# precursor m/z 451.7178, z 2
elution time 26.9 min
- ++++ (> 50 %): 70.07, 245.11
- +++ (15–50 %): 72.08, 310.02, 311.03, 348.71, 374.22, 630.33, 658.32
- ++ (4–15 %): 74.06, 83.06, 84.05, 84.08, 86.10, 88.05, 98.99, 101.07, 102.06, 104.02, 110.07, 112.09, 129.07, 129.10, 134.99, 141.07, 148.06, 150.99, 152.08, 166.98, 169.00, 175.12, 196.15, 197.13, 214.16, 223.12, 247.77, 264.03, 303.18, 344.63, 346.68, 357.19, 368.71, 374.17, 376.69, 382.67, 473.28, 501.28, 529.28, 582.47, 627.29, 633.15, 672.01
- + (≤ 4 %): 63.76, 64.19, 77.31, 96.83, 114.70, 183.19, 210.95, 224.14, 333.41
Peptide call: unassigned
Measured neutral mass: 901.421 Da

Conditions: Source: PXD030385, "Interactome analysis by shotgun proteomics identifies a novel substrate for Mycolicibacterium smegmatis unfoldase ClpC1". Sampled organism(s): Mycolicibacterium smegmatis MC2 155. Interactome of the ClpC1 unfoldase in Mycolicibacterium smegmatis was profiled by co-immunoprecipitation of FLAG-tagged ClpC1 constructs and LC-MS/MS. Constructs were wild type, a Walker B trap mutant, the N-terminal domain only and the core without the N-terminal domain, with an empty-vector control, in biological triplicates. Anti-FLAG co-IP, SDS-PAGE, in-gel DTT/iodoacetamide and trypsin digestion, C18 desalting; Ultimate 3000 nano-LC, 150-min gradient, Q Exactive Orbitrap, data-dependent top10 HCD. Proteins were subjected to digestion with trypsin. The mass spectrometer was Q Exactive.